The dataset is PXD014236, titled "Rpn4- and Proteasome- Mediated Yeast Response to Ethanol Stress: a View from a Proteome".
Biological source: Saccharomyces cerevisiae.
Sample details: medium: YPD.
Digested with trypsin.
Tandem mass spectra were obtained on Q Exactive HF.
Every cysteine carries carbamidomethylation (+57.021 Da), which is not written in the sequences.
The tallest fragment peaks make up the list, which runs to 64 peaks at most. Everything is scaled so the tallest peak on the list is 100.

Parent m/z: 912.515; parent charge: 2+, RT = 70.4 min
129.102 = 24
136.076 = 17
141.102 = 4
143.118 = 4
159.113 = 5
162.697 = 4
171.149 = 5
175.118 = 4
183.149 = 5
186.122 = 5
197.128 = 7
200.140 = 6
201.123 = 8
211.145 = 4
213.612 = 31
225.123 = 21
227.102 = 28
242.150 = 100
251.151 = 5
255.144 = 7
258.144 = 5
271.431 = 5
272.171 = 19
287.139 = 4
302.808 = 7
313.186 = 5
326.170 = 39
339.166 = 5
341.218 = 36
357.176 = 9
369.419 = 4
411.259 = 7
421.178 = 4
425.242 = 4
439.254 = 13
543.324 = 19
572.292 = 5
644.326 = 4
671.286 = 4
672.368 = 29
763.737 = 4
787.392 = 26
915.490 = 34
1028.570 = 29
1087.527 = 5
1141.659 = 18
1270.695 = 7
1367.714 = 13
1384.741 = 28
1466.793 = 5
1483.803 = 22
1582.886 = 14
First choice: LQVVNELLKDETVAPR (confidence 0.99)
Mods: none
Calculated mass: 1823.0153 Da
Intensity explained: 63%
Bond coverage: 12 of 15
From protein: Elongation factor 3A (YEF3, P16521)
Neutral mass: 1823.015 Da
Cleavage: one end was not made by the enzyme
Residues the ladder does not order: L1-Q2, T12-A14
Peak annotations: 175.118 [y1], 201.123 [internal TV], 225.123 [b2-NH3], 242.150 [b2], 255.144 [y2-NH3], 272.171 [y2], 313.186 [internal VVN], 339.166 [internal NEL-H2O], 341.218 [b3], 357.176 [internal NEL], 543.324 [y5], 672.368 [y6], 787.392 [y7], 915.490 [y8], 1028.570 [y9], 1141.659 [y10], 1270.695 [y11], 1367.714 [y12-NH3], 1384.741 [y12], 1466.793 [y13-NH3], 1483.803 [y13], 1582.886 [y14]